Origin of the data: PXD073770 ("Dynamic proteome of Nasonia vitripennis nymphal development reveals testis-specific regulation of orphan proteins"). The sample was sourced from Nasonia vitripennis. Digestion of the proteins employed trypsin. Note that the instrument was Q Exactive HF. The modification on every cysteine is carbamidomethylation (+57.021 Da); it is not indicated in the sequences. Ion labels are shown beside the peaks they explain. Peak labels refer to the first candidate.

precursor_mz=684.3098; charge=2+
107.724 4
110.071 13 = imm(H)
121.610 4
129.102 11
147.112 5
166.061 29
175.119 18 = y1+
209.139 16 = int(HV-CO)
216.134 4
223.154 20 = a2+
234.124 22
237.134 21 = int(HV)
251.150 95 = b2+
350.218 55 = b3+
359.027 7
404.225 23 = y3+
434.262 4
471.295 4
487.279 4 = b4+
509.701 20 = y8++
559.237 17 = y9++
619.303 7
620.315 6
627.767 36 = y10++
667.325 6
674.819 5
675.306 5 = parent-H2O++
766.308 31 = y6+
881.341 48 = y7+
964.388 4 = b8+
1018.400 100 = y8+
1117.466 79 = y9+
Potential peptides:
#1 IHVHDSCDTQR: 99%
Formula: C54H86N20O20S
Calculated monoisotopic mass: 1366.6048 Da
Explained intensity: 84%
Bond coverage: 7 of 10
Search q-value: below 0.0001
Taxon: Nasonia vitripennis
Neutral mass: 1366.605 Da
Order not fixed by the main ion series: S6-D8, T9-Q10